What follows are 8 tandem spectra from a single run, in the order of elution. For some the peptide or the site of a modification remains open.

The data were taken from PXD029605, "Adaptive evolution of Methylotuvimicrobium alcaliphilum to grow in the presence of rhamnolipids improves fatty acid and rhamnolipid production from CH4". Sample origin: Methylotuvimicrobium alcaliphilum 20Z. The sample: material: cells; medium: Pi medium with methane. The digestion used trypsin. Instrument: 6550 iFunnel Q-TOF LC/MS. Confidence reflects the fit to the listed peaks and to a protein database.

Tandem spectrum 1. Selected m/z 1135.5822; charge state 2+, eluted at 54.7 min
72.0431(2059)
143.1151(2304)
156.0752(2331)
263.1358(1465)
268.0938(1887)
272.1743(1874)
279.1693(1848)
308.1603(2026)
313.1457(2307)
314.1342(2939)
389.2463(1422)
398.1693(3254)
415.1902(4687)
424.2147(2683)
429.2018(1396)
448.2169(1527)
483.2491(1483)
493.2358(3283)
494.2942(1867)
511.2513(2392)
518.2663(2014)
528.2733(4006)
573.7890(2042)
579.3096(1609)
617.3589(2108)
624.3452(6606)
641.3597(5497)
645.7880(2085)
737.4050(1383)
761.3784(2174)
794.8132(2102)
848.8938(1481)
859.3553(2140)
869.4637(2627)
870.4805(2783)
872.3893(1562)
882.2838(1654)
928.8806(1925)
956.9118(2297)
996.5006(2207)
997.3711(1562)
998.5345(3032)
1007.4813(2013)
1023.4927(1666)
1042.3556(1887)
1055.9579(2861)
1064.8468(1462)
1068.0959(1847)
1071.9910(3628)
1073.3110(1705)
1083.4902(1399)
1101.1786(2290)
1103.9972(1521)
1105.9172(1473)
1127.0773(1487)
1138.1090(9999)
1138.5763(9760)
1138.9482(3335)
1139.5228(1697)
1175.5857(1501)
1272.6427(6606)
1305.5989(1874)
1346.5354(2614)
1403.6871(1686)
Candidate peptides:
1. SGGNVLLLDEPTNDLDVETLR | 0.90
Share of listed intensity explained: 28%; Source protein: Energy-dependent translational throttle protein EttA (ettA, G4T2Q2); Residues whose order the peaks leave open: S1-V5, L8-D9, T12-D16, V17-E18, T19-R21
Interpreted peaks: y(3) at 389.2463; y(5) at 617.3589; y(10) at 1175.5857; y(11) at 1272.6427; b(5) at 415.1902; b(6) at 528.2733; b(7) at 641.3597; b(9) at 869.4637; b(10) at 998.5345; b(5)-NH3 at 398.1693; b(6)-NH3 at 511.2513; b(7)-NH3 at 624.3452; b(8)-NH3 at 737.4050; prec-NH3 2+ at 1127.0773

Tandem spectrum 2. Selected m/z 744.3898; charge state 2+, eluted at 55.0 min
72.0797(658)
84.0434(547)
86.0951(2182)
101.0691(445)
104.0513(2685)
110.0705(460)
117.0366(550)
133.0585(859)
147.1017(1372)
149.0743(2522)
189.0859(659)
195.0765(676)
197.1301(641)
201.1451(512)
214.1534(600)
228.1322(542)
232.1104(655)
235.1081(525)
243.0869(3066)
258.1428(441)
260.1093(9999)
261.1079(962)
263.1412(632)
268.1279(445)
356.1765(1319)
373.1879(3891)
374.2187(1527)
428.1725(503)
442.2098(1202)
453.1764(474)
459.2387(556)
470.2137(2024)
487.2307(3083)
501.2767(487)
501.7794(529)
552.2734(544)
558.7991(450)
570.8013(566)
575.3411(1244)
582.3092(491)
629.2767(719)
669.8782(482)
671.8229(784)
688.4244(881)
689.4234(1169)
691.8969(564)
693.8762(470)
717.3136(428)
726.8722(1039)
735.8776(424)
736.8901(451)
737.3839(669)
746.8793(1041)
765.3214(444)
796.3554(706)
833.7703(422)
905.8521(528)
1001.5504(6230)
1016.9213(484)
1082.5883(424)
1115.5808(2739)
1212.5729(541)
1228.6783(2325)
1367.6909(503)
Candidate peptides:
1. MQLNPSEISDLIK | 0.90
Share of listed intensity explained: 56%; Source protein: ATP synthase subunit alpha (atpA, G4SWW7); Residues whose order the peaks leave open: M1-Q2, P5-E7, S9-K13
Interpreted peaks: y(5) at 575.3411; y(6) at 688.4244; y(9) at 1001.5504; y(9) 2+ at 501.2767; y(10) at 1115.5808; y(11) at 1228.6783; b(2) at 260.1093; b(3) at 373.1879; b(4) at 487.2307; y(12)-H2O 2+ at 669.8782; b(4)-NH3 at 470.2137; a(2) at 232.1104; a(4) at 459.2387; prec-NH3 2+ at 735.8776; LN internal at 228.1322; PSEISD internal at 629.2767; immonium E-H2O at 84.0434; immonium L/I at 86.0951; immonium M at 104.0513; y(9) 2+ M+1 at 501.7794

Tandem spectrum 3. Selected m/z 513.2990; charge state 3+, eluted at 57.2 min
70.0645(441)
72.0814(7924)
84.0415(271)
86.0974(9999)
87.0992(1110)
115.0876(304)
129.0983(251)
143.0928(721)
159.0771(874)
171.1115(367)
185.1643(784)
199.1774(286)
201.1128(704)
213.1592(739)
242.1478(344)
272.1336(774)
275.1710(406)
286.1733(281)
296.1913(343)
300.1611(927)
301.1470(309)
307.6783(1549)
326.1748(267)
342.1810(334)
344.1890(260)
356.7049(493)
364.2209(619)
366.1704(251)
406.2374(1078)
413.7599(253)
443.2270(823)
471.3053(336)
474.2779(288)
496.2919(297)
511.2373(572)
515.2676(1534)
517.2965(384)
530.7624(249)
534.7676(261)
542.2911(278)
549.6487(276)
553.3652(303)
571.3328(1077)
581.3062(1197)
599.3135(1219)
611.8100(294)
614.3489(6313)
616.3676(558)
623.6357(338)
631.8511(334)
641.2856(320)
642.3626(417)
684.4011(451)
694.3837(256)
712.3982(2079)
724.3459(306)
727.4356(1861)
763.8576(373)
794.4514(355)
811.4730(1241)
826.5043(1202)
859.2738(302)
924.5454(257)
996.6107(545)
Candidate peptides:
1. TGAAAAVGLVLPELAGK | 0.99
Share of listed intensity explained: 73%; Source protein: Glyceraldehyde-3-phosphate dehydrogenase (gap, G4T2L6); Residues whose order the peaks leave open: T1-G2, E13-L14, A15-K17
Interpreted peaks: y(3) at 275.1710; y(5) at 517.2965; y(6) at 614.3489; y(6) 2+ at 307.6783; y(7) at 727.4356; y(7) 2+ at 364.2209; y(8) at 826.5043; y(8) 2+ at 413.7599; y(10) at 996.6107; b(2) at 159.0771; b(4) at 301.1470; b(6) at 443.2270; b(7) at 542.2911; b(8) at 599.3135; b(9) at 712.3982; b(10) at 811.4730; b(11) at 924.5454; b(8)-H2O at 581.3062; b(9)-H2O at 694.3837; a(9) at 684.4011; AV internal at 171.1115; LV-CO internal at 185.1643; LV internal at 213.1592; AAV internal at 242.1478; immonium P at 70.0645; immonium V at 72.0814; immonium L/I at 86.0974; immonium L/I M+1 at 87.0992

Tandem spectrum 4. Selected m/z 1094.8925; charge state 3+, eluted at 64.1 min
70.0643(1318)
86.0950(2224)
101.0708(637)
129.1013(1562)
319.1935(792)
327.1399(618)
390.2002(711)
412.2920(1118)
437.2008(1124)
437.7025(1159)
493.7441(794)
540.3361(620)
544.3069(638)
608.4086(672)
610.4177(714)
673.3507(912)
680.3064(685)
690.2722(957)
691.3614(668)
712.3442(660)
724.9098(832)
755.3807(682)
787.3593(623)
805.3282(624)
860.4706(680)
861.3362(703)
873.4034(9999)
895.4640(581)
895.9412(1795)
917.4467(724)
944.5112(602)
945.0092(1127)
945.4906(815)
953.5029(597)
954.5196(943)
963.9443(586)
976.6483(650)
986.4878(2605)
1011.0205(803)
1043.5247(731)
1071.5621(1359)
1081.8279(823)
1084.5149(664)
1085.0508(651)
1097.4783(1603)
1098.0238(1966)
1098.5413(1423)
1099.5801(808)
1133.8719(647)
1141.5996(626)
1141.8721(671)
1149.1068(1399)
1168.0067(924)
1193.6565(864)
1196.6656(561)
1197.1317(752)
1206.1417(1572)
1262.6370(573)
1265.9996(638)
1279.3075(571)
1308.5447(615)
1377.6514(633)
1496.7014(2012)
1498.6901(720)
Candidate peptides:
1. KLGIPVVGIVDSNNSPESVDYIIPGNDDSIR | 0.90
Share of listed intensity explained: 44%; Source protein: Small ribosomal subunit protein uS2 (rpsB, G4T1V4); Residues whose order the peaks leave open: K1-I4, P5-V6, V7-V10, D11-E17, S18-V19, P24-R31
Interpreted peaks: y(8) at 873.4034; y(8) 2+ at 437.2008; y(9) at 986.4878; y(9) 2+ at 493.7441; y(10) at 1099.5801; y(11) at 1262.6370; y(12) at 1377.6514; b(4) at 412.2920; b(6) at 608.4086; b(10) at 976.6483; b(17) 2+ at 860.4706; b(19) 2+ at 953.5029; b(20) 2+ at 1011.0205; b(22) 2+ at 1149.1068; b(18)-NH3 2+ at 895.4640; b(19)-H2O 2+ at 944.5112; b(19)-NH3 2+ at 945.0092; b(23)-NH3 2+ at 1197.1317; immonium P at 70.0643; immonium L/I at 86.0950; y(8) 2+ M+1 at 437.7025

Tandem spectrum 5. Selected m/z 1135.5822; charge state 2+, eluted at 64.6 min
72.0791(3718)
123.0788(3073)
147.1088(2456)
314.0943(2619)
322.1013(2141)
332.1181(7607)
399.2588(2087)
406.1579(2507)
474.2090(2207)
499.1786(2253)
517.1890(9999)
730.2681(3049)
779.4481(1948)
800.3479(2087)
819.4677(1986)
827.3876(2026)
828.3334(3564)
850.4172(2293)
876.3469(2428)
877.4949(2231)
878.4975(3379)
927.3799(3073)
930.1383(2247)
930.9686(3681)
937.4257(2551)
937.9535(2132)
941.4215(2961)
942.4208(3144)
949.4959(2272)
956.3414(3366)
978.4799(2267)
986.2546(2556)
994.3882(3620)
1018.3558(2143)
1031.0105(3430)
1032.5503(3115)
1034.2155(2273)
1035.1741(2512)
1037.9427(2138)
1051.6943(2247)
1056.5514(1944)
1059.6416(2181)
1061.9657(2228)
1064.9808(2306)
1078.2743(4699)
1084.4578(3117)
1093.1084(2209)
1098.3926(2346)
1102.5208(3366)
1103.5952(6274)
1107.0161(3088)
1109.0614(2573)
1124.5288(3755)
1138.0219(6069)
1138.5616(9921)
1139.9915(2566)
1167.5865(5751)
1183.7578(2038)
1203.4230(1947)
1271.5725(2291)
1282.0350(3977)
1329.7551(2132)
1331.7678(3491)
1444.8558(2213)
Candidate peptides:
1. DSEGQPDVILIATGSEVELAVK | 0.60
Interpreted peaks: y(10) at 1032.5503; y(11) at 1103.5952; y(13) at 1329.7551; y(17) 2+ at 877.4949; b(5) at 517.1890; b(8) at 828.3334; b(9) at 941.4215; b(11) at 1167.5865; b(3)-H2O at 314.0943; b(5)-H2O at 499.1786; LIAT internal at 399.2588; immonium V at 72.0791; b(9) M+1 at 942.4208

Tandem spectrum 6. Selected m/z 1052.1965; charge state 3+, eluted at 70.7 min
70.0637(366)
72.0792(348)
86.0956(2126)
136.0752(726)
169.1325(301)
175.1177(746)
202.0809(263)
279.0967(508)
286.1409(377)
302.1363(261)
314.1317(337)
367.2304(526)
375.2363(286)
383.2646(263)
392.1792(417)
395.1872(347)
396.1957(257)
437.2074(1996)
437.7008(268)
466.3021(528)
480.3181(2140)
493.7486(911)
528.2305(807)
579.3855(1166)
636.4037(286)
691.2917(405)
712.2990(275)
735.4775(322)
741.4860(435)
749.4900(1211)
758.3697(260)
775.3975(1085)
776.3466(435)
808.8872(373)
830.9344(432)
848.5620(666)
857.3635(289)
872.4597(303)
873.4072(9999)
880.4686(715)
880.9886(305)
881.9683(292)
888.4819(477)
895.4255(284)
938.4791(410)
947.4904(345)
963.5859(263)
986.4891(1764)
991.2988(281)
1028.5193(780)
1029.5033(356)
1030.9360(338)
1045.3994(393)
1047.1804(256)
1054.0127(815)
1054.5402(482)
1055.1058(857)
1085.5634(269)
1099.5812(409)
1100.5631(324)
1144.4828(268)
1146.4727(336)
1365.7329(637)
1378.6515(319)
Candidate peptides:
1. LGIPVVGIVDSNNSPESVDYIIPGNDDSIR | 0.90
Share of listed intensity explained: 69%; Source protein: Small ribosomal subunit protein uS2 (rpsB, G4T1V4); Residues whose order the peaks leave open: L1-V5, S11-S14, P15-Y20, G24-D27, S28-I29
Interpreted peaks: y(1) at 175.1177; y(3) at 375.2363; y(7) at 776.3466; y(8) at 873.4072; y(8) 2+ at 437.2074; y(9) at 986.4891; y(9) 2+ at 493.7486; y(10) at 1099.5812; y(16) 2+ at 895.4255; b(5) at 480.3181; b(6) at 579.3855; b(7) at 636.4037; b(8) at 749.4900; b(9) at 848.5620; b(10) at 963.5859; b(14) at 1365.7329; y(26)-H2O 2+ at 1378.6515; SN internal at 202.0809; DY internal at 279.0967; VDS internal at 302.1363; SPE internal at 314.1317; GIPV internal at 367.2304; DYI internal at 392.1792; PVVGI internal at 466.3021; PESVD internal at 528.2305; PESVDY internal at 691.2917; immonium P at 70.0637; immonium V at 72.0792; immonium L/I at 86.0956; immonium Y at 136.0752

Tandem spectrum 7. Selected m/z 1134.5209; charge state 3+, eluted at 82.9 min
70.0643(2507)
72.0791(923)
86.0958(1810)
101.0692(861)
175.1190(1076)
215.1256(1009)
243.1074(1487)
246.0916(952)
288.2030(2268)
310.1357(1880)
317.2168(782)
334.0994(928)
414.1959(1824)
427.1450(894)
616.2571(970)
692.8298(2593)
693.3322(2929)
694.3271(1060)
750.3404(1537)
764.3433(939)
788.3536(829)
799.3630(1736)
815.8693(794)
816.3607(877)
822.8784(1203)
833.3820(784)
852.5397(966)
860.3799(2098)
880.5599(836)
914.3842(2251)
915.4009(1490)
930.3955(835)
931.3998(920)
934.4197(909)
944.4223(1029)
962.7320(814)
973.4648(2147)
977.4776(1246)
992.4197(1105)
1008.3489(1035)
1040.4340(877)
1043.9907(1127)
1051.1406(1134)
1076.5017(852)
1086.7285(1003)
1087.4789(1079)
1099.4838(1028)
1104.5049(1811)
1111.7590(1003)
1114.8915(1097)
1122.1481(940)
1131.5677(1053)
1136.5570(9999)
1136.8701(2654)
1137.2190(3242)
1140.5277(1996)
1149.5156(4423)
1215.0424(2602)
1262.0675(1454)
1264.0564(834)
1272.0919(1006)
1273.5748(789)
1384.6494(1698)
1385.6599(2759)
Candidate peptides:
1. GINESDMILMPDPSTAVMDPFYDDNTMILR | 0.90
Share of listed intensity explained: 41%; Source protein: Glutamine synthetase (glnA, G4T2S0); Residues whose order the peaks leave open: G1-E4, S5-D6, M7-I8, P11-V17, P20-F21, D23-I28
Interpreted peaks: y(1) at 175.1190; y(2) at 288.2030; y(8) at 977.4776; y(9) at 1140.5277; y(11) at 1384.6494; y(11) 2+ at 692.8298; y(12) 2+ at 750.3404; y(13) 2+ at 815.8693; y(20) 2+ at 1149.5156; y(21) 2+ at 1215.0424; b(4) at 414.1959; b(6) at 616.2571; b(8) at 860.3799; b(9) at 973.4648; b(10) at 1104.5049; b(10)-NH3 at 1087.4789; immonium P at 70.0643; immonium V at 72.0791; immonium L/I at 86.0958; y(11) 2+ M+1 at 693.3322; y(11) M+1 at 1385.6599

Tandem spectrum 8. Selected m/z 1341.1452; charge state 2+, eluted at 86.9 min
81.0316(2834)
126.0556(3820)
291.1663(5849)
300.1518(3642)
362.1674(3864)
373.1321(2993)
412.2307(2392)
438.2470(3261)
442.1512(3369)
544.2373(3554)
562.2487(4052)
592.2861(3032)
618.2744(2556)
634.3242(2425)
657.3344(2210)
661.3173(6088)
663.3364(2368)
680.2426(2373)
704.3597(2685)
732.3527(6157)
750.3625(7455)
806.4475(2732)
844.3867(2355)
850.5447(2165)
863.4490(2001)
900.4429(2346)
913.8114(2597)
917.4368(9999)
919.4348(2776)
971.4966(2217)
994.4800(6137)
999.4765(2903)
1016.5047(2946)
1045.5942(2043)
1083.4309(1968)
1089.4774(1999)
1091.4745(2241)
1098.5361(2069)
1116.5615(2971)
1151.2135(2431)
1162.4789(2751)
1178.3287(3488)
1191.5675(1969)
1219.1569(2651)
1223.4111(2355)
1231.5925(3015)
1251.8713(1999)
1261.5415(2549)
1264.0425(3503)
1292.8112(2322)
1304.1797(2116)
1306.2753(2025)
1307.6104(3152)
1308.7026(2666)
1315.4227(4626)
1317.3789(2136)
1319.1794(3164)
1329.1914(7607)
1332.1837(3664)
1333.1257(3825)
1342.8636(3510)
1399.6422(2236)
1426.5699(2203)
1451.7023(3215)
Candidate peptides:
1. AEVFDVANAVVDGTDAIMLSAETASGK | 0.99
Share of listed intensity explained: 39%; Source protein: Pyruvate kinase (pykA, G4T2L7); Residues whose order the peaks leave open: A1-V3, F4-D5, N8-A9, V11-D12, G13-I17, E22-A24, S25-K27
Interpreted peaks: y(3) at 291.1663; y(6) at 592.2861; y(7) at 663.3364; y(8) at 750.3625; y(9) at 863.4490; y(10) at 994.4800; y(15) at 1451.7023; y(24) 2+ at 1191.5675; b(3) at 300.1518; b(5) at 562.2487; b(6) at 661.3173; b(7) at 732.3527; b(9) at 917.4368; b(10) at 1016.5047; b(5)-H2O at 544.2373; b(10)-NH3 at 999.4765; b(11)-NH3 at 1098.5361; a(7) at 704.3597; VFD internal at 362.1674